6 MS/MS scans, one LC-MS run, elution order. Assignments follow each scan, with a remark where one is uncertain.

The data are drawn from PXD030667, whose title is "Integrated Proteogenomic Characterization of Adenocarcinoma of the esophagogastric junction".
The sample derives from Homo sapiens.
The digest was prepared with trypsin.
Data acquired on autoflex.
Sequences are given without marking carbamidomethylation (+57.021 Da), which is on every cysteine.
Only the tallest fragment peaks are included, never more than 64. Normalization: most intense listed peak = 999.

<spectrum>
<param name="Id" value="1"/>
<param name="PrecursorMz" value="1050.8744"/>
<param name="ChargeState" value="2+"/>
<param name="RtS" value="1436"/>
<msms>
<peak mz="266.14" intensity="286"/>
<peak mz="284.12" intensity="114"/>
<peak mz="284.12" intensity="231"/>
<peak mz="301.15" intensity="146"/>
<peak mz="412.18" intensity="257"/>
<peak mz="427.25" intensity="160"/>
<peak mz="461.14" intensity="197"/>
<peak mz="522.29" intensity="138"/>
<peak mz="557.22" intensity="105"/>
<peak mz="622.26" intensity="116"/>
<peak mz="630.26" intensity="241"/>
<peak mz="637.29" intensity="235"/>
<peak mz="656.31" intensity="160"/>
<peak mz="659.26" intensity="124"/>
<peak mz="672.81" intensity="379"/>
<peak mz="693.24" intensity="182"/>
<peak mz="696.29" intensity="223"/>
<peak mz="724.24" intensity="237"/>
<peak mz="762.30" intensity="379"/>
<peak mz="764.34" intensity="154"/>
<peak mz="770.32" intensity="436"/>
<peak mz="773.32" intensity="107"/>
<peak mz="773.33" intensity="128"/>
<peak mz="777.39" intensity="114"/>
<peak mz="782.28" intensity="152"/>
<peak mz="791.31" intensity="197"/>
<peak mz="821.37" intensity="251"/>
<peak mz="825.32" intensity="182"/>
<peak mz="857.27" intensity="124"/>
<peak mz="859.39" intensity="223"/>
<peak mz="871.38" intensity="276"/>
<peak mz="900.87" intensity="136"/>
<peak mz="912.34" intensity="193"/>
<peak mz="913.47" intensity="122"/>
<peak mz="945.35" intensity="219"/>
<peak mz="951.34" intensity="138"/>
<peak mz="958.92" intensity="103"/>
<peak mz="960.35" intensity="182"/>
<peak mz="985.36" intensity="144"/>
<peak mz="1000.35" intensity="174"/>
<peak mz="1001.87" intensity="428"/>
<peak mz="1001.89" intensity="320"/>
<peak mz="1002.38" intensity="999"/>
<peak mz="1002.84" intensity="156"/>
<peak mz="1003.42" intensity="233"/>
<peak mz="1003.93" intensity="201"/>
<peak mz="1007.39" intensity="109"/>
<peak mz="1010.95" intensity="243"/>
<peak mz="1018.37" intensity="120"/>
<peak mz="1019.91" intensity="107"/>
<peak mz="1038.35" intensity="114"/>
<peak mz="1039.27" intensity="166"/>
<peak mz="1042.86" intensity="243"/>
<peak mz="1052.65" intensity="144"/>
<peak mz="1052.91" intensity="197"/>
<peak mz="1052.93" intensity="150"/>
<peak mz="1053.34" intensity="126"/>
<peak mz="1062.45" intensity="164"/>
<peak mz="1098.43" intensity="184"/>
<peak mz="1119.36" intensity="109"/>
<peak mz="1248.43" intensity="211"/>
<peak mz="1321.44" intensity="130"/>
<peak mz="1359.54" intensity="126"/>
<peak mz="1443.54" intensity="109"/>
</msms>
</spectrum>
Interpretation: PEGQYSEDEDTDT(ph)DEYK (less likely); or PEGQYS(ph)EDEDTDTDEYK (less likely); or PEGQYSEDEDTDTDEY(ph)K (less likely)
Fragment matches for the leading candidate: b3 (284.12), b4 (412.18), b5-H2O (557.22), y5-H3PO4 (637.29), b7-H2O (773.32), b7 (791.31), y7 (951.34), precursor-H3PO4++ (1001.89), b9-NH3 (1018.37)

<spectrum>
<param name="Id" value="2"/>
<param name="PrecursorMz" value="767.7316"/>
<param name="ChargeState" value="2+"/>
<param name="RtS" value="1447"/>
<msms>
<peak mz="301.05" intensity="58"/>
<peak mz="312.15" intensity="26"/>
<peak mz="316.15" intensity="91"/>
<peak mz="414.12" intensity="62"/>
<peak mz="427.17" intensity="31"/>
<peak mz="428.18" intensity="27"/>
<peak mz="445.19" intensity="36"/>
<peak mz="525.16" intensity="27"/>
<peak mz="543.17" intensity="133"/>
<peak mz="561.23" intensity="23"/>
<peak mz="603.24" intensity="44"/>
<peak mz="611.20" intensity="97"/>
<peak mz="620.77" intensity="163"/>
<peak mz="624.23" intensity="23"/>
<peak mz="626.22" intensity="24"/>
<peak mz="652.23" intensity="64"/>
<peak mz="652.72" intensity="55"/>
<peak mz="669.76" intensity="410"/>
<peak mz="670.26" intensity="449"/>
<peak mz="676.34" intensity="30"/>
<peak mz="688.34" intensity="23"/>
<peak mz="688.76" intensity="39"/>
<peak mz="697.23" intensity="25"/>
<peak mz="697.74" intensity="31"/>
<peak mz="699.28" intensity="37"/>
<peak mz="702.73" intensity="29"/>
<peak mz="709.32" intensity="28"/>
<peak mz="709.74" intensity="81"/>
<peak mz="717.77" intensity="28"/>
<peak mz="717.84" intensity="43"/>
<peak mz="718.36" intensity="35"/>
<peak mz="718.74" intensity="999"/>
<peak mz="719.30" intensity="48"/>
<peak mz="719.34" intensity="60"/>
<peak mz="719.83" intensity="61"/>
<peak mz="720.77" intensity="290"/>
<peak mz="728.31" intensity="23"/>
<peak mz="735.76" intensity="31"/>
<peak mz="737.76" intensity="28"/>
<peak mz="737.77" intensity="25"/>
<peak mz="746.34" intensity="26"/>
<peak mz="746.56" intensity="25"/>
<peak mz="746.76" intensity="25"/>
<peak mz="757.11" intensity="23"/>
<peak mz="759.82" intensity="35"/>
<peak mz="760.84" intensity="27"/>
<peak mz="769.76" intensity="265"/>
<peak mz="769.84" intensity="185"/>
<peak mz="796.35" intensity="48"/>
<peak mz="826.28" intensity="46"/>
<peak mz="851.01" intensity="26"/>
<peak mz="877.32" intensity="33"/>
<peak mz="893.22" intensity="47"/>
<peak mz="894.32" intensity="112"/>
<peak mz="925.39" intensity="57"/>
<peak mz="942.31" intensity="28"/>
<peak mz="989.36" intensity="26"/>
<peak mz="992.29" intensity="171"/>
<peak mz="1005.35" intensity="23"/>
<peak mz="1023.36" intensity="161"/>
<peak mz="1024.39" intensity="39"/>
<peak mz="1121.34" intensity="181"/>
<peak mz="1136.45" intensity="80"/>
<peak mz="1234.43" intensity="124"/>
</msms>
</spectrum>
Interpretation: AKS(ph)EDS(ph)DVELS(ph)D (highly likely)
Fragment matches: y2 (301.05), y3-H3PO4 (316.15), y3 (414.12), y4-H3PO4 (445.19), y4-H2O (525.16), y4 (543.17), b5 (611.20), y5-H2O (624.23), b11-H3PO4++ (652.23), precursor-H3PO4++ (718.74), y7-H3PO4 (826.28), b7 (893.22), b8-H3PO4 (894.32), b8 (992.29), b9-H3PO4 (1023.36), b9 (1121.34), b10-H3PO4 (1136.45), b10 (1234.43)

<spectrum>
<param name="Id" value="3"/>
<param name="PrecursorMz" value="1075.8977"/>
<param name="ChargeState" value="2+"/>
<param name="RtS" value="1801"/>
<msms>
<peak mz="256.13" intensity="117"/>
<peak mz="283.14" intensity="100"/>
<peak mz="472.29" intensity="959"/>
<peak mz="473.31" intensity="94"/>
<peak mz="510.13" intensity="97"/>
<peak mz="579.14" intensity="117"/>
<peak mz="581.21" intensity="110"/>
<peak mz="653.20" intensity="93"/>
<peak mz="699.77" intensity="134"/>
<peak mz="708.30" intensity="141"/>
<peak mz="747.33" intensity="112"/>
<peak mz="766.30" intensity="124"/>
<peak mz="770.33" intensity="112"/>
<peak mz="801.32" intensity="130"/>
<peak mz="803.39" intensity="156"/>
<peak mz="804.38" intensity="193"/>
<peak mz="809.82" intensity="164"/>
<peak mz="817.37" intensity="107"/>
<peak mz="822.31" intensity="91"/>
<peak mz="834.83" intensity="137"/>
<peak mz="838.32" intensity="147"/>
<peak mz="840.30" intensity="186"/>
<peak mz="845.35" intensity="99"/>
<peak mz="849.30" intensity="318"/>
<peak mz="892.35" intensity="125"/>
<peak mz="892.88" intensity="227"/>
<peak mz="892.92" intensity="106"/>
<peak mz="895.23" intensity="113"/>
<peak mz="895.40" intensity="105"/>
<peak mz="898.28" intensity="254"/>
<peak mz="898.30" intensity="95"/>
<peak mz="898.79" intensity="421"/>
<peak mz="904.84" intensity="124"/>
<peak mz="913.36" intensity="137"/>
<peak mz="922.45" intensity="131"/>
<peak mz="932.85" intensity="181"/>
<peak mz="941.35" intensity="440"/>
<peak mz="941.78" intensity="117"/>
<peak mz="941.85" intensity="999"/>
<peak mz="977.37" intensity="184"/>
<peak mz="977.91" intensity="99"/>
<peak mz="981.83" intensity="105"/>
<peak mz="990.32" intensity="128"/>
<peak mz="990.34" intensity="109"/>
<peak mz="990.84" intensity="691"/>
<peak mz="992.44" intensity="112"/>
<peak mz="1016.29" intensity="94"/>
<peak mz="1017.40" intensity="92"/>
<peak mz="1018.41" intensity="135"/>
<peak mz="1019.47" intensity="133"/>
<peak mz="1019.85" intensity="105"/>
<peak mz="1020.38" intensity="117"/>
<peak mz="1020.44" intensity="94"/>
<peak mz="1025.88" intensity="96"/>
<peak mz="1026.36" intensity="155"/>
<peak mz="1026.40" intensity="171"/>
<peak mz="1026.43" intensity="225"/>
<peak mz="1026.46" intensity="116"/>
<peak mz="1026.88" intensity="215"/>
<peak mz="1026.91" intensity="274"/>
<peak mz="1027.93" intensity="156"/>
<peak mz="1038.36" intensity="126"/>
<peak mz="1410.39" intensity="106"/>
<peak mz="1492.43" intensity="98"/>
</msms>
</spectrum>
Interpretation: VAPSPDS(ph)DS(ph)DTDSEDPSLR with an M+1 precursor (more likely than not); or VAPS(ph)PDSDS(ph)DTDSEDPSLR with an M+1 precursor (less likely); or VAPS(ph)PDS(ph)DSDTDSEDPSLR with an M+1 precursor (less likely)
Fragment matches for the leading candidate: APS internal (256.13), y4 (472.29), y7 (803.39), b8 (849.30), y15++ (898.30), y15++ 13C (898.79), y17-H3PO4++ (941.35), y17-H3PO4++ 13C (941.85), y17-NH3++ (981.83), y17++ (990.34), y17++ 13C (990.84), y9 (1019.47), precursor-H3PO4++ (1026.40)

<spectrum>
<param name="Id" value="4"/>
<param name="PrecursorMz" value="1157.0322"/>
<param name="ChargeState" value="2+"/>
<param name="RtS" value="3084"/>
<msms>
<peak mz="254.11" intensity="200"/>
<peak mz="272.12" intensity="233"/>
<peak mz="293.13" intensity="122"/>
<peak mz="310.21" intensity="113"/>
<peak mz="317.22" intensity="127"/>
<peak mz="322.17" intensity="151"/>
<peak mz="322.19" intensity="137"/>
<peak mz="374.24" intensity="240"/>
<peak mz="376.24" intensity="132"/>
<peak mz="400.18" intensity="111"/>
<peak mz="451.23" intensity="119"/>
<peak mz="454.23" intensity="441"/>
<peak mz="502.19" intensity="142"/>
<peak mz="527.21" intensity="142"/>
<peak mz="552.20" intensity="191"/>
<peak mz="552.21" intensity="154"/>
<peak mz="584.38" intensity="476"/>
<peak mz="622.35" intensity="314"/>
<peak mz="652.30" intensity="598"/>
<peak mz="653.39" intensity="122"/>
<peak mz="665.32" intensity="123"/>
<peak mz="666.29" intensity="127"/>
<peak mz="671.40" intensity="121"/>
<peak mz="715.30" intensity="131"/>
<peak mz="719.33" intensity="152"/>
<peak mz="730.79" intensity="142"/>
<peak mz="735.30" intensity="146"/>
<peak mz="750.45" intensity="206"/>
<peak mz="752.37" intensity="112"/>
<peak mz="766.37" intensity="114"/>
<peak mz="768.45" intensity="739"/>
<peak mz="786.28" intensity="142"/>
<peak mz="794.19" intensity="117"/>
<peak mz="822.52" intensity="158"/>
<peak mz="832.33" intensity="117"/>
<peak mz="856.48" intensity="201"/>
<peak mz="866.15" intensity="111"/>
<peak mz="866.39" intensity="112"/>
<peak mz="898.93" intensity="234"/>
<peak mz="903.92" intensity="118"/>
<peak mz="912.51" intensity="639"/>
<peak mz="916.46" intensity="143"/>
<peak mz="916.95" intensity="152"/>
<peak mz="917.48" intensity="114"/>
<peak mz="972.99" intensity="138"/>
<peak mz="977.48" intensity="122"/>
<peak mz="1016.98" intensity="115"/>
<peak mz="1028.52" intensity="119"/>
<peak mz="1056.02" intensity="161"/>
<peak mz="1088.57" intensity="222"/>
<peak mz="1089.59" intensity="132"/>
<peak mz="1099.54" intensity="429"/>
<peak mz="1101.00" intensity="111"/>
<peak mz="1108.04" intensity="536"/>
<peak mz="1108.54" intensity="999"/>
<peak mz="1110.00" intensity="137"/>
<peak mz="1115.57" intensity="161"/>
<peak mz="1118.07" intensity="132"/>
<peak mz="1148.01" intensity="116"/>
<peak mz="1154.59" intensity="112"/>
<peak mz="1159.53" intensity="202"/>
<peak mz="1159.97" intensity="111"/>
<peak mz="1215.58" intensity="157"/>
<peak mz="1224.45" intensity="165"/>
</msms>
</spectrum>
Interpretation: SPSIS(ph)PNTSFTSDGSPSPLGGIK (about even); or S(ph)PSISPNTSFTSDGSPSPLGGIK (less likely); or SPSISPNTSFTS(ph)DGSPSPLGGIK (less likely)
Fragment matches for the leading candidate: b3-H2O (254.11), b3 (272.12), y3 (317.22), y4 (374.24), b5-H3PO4 (454.23), b5 (552.20), y6 (584.38), y7-H2O (653.39), b7-H3PO4 (665.32), y7 (671.40), y8-H2O (750.45), b8-H3PO4 (766.37), y8 (768.45), y10 (912.51), precursor-H3PO4++ (1108.04), precursor-H3PO4++ 13C (1108.54), precursor-H2O++ (1148.01)

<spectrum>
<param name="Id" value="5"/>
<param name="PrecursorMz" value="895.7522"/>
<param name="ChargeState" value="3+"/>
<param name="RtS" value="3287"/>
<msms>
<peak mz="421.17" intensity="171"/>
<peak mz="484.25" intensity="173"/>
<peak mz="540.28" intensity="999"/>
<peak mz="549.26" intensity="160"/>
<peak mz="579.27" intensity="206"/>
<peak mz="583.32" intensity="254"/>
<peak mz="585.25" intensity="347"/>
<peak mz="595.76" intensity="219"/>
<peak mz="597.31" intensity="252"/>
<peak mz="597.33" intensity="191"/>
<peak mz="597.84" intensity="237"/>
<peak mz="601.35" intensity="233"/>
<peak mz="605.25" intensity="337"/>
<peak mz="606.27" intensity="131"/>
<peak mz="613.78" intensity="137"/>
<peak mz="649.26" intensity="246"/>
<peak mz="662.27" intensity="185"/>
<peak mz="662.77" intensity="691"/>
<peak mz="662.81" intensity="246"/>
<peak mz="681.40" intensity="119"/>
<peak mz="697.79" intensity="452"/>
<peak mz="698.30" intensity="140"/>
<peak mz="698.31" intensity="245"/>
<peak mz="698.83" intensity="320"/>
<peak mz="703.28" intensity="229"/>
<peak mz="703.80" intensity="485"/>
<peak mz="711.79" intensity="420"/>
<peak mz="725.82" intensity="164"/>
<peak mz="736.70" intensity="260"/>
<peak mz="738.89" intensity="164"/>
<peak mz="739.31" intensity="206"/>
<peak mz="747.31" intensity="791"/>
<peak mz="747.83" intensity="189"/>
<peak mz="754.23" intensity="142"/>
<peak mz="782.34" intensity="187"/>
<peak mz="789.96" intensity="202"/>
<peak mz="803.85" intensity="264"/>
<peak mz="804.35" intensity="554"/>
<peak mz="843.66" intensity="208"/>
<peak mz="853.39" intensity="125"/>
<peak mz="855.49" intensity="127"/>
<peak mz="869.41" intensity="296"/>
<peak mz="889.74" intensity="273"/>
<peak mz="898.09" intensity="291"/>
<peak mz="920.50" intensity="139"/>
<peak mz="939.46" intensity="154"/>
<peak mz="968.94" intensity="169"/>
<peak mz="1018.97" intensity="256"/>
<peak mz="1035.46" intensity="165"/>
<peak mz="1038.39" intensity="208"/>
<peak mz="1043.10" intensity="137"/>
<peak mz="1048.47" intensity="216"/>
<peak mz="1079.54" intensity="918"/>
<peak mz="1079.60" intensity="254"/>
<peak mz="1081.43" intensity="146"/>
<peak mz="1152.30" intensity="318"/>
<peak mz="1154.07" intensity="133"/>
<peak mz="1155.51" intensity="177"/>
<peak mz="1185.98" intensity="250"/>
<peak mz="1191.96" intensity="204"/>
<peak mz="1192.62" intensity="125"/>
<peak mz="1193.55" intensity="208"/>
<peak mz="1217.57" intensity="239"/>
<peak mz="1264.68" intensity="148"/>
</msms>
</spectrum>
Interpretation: RGPLTSGS(ph)DEENVALPLGDNVLTHN (about even); or RGPLTS(ph)GSDEENVALPLGDNVLTHN (less likely); or RGPLT(ph)SGSDEENVALPLGDNVLTHN (less likely)
Fragment matches for the leading candidate: y4 (484.25), y10++ (540.28), y5 (583.32), b11++ (605.25), b12++ (662.27), b13-H3PO4++ (662.81), b13-NH3++ (703.28), b13++ (711.79), y14++ (738.89), b14++ (747.31), b15++ (803.85), y8 (869.41), precursor-H2O+++ (889.74), y10 (1079.54), y11 (1192.62)

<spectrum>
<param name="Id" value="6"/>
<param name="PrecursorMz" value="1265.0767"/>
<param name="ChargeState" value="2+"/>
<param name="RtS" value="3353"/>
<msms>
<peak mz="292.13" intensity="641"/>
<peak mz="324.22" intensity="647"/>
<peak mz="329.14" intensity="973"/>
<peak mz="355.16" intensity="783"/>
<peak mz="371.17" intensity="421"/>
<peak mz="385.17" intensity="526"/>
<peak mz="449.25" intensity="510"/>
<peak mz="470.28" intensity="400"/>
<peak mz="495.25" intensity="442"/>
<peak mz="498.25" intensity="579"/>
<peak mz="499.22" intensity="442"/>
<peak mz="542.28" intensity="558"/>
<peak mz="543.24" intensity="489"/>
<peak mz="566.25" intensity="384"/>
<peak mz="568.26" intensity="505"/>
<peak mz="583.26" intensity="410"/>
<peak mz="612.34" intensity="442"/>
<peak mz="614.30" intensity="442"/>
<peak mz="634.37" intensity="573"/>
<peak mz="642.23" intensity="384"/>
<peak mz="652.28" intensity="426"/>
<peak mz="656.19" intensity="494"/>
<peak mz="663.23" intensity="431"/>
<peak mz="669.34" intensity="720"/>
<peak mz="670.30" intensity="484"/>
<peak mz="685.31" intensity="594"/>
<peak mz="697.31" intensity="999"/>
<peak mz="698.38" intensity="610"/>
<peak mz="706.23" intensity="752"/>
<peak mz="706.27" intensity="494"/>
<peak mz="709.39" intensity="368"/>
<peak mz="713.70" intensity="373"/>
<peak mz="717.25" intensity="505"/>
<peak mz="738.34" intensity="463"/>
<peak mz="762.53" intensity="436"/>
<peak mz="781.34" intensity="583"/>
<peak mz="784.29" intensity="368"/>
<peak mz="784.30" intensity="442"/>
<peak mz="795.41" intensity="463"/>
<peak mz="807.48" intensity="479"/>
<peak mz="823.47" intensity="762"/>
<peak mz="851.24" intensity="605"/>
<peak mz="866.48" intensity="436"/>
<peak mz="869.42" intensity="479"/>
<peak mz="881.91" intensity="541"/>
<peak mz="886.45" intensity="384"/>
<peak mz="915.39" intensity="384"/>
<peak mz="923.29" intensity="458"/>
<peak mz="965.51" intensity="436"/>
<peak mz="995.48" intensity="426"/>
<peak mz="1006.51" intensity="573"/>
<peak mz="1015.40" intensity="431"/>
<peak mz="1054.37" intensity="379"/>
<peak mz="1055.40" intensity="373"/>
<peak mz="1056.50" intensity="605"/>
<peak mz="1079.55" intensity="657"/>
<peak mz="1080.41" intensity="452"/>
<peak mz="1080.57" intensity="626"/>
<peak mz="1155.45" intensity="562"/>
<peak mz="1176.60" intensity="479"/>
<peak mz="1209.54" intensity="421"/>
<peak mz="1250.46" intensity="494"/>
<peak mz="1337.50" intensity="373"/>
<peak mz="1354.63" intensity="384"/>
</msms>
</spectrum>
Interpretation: GPLTS(ph)GSDEENVALPLGDNVLTHN (less likely); or GPLT(ph)SGSDEENVALPLGDNVLTHN (less likely); or GPLTSGS(ph)DEENVALPLGDNVLTHN (less likely)
Fragment matches for the leading candidate: y3 (371.17), b6-H3PO4 (495.25), b8-H3PO4 (697.31), y8 (869.42), y10 (1079.55), b13 (1337.50)